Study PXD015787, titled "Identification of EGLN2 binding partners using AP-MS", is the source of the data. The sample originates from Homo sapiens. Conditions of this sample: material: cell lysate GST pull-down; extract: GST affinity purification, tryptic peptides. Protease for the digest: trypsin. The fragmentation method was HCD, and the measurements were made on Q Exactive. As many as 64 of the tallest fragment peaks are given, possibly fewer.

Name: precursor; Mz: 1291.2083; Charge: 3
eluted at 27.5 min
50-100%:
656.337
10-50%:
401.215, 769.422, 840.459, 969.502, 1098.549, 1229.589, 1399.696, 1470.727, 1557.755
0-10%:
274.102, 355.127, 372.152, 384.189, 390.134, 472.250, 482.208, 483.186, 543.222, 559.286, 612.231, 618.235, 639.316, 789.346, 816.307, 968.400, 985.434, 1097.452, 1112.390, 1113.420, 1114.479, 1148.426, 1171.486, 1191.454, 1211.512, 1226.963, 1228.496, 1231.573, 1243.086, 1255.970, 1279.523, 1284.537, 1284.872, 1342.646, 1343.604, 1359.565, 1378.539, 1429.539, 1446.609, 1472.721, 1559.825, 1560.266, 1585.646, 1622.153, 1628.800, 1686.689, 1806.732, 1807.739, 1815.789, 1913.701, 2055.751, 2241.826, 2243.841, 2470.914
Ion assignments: y6 = 656.337 | y11 = 1229.589 | y13 = 1399.696 | y3 = 401.215 | y10 = 1098.549 | y7 = 769.422 | y15 = 1557.755 | y8 = 840.459 | y14 = 1470.727 | y9 = 969.502 | y16 = 1628.800 | y12 = 1342.646 | b12 = 1359.565 | b3 = 372.152 | y5 = 559.286 | b5-17 = 612.231 | b9 = 1114.479 | y3-17 = 384.189 | y4 = 472.250 | b13-17 = 1429.539 | y36^2+ = 1807.739 | b13 = 1446.609 | b11 = 1228.496 | b10 = 1171.486 | b4-17 = 483.186 | b22-18^2+ = 1113.420 | b28-18^2+ = 1378.539 | b11-17 = 1211.512 | b8 = 985.434 | int(MEE) = 390.134 | y34^2+ = 1686.689 | b8-17 = 968.400 | b9-17 = 1097.452 | b3-17 = 355.127 | b22 = 2243.841 | b18 = 1913.701 | int(SGE) = 274.102 | b4-18 = 482.208 | y6-17 = 639.316
Best match: QENQEAEREGGMSCSCSSGSGEASAGLMEEALPSAPER
How sure: confident
Next best: nothing close
Calculated mass: 3870.6037 Da | Precursor error: -0.2 ppm | Intensity explained: 84% | Cleavages seen: 24 of 37 | Order taken from the database: Q1-E2, E5-R8, C14-S18, G19-E22, P36-R38